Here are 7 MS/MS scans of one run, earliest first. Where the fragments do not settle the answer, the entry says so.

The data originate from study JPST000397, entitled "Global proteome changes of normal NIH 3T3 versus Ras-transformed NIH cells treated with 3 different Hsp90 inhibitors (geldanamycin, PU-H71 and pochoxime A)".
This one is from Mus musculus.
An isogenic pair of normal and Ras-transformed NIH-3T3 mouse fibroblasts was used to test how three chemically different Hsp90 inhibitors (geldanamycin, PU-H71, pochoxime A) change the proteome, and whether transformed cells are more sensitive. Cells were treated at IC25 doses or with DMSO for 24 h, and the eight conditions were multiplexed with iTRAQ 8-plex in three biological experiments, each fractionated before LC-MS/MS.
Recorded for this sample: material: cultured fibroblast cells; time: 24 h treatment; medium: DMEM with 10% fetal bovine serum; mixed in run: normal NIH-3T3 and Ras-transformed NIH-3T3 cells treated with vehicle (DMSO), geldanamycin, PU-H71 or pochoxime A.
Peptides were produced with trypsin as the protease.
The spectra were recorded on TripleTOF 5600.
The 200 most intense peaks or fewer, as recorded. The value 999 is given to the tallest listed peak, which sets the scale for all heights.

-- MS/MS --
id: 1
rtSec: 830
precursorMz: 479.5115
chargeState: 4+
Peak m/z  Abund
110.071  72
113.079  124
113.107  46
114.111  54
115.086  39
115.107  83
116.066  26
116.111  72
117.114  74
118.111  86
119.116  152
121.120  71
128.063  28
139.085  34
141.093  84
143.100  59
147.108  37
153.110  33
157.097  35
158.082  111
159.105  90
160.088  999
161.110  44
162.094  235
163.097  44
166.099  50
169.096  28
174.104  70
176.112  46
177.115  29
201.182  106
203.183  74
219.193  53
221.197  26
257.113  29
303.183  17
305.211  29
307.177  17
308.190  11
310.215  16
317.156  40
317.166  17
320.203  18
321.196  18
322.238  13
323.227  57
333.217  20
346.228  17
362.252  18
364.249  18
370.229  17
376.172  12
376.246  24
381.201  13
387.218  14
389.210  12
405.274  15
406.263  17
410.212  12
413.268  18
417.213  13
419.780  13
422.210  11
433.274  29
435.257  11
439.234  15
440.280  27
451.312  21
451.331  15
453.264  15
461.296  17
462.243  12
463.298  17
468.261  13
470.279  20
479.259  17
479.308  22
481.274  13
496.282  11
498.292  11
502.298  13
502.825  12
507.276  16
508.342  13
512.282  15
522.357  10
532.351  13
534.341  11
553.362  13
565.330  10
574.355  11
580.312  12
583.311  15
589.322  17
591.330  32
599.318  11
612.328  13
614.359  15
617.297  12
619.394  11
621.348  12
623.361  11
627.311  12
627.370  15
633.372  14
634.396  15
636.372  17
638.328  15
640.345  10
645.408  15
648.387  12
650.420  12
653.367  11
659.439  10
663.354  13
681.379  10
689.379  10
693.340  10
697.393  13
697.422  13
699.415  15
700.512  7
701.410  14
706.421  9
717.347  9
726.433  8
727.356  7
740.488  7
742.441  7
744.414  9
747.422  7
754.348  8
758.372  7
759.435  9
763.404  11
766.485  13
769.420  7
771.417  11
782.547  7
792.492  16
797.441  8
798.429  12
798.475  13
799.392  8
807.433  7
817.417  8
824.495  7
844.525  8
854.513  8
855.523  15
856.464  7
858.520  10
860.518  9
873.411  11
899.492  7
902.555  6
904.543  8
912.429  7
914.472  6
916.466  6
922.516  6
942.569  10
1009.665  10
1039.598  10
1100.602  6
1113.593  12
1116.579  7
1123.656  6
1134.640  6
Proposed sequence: no peptide assigned

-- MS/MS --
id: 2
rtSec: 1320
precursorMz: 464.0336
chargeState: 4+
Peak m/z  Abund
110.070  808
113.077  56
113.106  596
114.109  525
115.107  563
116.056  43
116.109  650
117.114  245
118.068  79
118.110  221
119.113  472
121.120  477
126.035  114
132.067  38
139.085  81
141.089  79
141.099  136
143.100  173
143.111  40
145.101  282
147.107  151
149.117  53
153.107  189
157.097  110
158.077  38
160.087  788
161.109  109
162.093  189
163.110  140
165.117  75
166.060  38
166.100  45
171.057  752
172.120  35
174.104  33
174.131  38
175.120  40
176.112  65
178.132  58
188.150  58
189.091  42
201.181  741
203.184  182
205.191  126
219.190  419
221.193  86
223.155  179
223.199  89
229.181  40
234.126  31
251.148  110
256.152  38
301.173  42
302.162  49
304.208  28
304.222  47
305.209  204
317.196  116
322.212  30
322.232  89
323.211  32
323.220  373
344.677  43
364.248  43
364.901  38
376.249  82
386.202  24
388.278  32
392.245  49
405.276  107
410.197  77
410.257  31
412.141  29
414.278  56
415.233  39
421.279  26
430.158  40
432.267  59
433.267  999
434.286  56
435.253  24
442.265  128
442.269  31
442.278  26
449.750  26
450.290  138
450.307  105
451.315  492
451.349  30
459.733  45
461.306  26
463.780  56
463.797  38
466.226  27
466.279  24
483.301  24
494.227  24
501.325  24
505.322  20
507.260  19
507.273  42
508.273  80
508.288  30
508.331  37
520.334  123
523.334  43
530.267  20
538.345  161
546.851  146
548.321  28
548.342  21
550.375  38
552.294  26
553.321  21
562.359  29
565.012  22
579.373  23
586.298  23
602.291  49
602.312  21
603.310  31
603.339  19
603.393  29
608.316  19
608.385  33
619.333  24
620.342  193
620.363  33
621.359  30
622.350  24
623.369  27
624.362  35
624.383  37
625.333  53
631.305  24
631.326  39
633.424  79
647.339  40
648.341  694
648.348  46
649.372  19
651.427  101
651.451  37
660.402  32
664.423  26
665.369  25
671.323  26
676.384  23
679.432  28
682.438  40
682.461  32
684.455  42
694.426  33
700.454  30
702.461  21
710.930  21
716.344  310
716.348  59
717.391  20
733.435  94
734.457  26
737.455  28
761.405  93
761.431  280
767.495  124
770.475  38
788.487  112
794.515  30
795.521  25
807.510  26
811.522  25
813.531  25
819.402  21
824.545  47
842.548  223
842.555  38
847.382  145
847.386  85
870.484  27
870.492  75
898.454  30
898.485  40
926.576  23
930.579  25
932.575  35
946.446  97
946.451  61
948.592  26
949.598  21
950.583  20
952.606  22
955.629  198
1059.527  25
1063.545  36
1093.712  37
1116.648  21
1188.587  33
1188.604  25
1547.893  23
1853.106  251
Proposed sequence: not identified

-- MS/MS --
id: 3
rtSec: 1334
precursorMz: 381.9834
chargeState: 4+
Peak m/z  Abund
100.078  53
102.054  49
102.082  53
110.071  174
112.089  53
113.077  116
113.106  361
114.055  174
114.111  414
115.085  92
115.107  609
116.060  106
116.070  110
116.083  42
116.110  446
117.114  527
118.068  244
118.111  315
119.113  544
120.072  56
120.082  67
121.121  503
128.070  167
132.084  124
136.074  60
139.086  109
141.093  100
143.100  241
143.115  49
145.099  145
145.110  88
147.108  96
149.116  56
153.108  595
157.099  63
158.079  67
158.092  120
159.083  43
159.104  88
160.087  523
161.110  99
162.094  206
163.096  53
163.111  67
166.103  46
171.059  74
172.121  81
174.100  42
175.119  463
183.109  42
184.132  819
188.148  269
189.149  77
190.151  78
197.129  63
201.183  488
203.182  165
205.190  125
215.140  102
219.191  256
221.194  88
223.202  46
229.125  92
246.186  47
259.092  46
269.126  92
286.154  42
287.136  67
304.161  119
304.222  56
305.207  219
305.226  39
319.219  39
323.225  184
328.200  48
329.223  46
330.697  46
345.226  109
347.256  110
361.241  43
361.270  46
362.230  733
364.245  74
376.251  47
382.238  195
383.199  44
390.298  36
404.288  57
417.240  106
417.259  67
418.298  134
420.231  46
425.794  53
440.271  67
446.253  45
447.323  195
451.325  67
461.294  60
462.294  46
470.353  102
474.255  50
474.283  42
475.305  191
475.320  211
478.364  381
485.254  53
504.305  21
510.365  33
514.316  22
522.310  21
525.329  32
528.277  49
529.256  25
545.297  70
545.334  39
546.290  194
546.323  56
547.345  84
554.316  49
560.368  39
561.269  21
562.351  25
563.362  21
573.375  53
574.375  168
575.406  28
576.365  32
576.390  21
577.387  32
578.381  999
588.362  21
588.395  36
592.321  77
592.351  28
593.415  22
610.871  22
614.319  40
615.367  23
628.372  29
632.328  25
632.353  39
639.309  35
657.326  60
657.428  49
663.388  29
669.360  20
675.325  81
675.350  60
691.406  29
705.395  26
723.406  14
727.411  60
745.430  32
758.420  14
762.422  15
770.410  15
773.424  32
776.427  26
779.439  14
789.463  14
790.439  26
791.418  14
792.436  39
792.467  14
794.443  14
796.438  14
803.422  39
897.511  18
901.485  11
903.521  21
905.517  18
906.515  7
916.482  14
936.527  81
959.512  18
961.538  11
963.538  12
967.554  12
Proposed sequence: unassigned

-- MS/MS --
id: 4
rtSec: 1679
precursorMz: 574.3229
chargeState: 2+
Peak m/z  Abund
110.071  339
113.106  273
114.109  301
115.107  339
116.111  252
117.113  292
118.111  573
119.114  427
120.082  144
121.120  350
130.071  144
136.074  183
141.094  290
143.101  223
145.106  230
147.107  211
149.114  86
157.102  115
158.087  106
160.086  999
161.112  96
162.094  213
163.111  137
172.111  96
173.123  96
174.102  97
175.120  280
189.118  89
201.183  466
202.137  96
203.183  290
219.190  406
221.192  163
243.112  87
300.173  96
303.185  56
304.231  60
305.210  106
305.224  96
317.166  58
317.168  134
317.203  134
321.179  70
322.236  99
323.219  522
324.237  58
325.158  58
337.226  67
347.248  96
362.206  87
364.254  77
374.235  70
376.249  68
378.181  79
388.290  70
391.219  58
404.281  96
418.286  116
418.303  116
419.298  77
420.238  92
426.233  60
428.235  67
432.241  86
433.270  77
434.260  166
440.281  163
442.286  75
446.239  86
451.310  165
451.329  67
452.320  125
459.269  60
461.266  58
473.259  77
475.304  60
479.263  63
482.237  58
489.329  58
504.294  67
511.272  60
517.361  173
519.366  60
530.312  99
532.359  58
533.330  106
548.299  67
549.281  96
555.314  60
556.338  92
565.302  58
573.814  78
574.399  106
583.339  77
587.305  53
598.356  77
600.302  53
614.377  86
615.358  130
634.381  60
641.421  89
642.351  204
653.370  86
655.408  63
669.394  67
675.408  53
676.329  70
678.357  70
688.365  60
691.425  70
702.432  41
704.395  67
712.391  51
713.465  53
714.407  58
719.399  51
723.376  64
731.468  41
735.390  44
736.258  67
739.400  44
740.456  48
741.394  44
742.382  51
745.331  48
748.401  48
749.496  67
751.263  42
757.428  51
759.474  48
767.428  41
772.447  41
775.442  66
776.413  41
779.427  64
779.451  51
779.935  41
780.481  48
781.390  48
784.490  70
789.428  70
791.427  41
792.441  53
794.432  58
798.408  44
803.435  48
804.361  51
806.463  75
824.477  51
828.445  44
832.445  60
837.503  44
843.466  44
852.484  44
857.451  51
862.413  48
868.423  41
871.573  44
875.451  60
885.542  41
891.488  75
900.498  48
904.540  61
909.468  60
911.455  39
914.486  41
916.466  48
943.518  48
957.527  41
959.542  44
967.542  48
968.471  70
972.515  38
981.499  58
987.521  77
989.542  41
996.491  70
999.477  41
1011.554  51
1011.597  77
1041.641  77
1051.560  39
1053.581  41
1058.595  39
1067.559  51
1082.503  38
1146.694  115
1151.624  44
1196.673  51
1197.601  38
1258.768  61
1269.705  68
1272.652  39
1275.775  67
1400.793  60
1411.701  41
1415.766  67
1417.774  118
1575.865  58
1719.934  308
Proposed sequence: not identified

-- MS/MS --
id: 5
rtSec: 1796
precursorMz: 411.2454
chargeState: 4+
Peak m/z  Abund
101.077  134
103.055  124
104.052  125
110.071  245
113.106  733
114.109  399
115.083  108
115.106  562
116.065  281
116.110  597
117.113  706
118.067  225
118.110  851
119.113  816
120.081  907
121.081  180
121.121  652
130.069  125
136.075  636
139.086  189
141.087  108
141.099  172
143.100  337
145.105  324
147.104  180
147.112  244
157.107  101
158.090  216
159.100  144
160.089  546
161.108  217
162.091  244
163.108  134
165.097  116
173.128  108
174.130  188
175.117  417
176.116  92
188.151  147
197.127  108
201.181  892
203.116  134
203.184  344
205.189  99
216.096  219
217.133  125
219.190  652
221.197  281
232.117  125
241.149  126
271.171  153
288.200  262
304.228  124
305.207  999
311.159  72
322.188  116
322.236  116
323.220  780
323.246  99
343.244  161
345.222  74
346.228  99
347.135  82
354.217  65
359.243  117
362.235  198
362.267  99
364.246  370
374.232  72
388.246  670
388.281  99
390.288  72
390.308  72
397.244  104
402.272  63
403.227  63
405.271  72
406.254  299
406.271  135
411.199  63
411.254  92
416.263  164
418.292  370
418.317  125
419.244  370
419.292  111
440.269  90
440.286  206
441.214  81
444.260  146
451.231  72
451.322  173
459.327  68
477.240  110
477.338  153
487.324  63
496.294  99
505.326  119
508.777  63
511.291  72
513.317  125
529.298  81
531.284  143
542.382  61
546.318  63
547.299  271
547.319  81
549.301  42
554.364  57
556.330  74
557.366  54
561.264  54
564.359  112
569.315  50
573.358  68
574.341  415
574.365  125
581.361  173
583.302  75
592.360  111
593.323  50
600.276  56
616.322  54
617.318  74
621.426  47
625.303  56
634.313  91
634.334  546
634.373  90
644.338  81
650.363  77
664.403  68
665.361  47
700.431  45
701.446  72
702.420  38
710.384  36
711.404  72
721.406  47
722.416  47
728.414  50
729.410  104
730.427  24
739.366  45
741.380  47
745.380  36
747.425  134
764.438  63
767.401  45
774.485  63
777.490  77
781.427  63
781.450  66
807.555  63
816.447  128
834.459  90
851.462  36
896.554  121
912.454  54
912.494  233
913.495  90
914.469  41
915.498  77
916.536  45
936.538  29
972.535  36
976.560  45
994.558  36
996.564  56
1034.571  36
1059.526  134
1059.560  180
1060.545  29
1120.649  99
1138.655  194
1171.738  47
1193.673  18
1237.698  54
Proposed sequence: unidentified

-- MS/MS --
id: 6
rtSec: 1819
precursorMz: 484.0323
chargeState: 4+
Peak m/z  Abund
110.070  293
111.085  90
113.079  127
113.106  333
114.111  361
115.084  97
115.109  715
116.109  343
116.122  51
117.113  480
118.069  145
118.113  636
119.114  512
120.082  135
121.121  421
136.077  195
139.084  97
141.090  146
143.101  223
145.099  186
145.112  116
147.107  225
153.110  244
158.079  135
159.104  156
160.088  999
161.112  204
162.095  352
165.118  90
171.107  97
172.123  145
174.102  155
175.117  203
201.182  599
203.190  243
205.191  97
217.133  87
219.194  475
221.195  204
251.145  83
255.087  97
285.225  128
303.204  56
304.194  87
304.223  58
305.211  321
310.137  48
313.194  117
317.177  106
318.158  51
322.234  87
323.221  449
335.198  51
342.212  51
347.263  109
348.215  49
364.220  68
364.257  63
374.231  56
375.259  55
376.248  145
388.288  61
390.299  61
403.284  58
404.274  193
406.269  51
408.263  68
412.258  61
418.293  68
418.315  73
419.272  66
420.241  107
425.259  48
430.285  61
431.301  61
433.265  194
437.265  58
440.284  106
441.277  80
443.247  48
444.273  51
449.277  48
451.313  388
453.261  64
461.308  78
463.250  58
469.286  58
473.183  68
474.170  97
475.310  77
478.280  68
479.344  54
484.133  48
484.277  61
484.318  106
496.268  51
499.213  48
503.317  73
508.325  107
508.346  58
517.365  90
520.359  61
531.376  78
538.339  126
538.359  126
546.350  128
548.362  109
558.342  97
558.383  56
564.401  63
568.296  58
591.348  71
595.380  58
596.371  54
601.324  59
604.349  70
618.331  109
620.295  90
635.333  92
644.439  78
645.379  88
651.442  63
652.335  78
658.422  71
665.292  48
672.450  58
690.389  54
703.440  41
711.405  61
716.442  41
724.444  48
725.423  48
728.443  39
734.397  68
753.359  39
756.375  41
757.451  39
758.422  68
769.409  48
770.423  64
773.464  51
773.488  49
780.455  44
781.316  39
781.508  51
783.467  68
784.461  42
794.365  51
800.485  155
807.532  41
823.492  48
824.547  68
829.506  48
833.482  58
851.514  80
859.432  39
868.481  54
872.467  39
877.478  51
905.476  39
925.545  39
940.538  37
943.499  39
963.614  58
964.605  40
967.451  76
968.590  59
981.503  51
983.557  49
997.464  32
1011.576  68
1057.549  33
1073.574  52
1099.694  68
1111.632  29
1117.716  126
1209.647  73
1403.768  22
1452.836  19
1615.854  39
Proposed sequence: no confident match

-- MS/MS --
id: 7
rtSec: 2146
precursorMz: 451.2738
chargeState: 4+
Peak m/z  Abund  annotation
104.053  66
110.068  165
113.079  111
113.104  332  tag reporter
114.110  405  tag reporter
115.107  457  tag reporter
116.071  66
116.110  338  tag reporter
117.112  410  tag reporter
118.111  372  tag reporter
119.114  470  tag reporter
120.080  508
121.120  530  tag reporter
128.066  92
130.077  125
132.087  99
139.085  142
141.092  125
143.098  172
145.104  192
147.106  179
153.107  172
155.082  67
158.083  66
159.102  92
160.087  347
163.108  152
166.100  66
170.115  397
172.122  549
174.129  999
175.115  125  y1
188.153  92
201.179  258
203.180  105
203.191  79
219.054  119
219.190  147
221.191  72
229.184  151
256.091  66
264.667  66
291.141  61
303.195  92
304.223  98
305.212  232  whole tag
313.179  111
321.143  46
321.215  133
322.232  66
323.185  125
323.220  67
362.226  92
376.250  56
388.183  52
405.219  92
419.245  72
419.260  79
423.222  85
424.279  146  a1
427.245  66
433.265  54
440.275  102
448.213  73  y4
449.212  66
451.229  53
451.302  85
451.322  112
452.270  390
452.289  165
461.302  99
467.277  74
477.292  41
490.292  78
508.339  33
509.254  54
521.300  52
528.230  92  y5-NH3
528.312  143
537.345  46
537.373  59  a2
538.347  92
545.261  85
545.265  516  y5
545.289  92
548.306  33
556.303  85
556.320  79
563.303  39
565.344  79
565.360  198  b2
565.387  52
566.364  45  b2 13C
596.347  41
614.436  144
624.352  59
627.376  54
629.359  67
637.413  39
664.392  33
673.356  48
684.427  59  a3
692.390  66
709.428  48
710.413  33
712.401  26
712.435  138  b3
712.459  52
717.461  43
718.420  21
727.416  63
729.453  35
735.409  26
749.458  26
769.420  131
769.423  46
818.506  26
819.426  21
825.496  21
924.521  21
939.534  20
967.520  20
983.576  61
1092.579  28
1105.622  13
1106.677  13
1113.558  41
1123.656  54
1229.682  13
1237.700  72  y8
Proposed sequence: (itraq8)-FIFLK(itraq8)PGSER
How sure: 0.50
Not ruled out: none of these (0.50)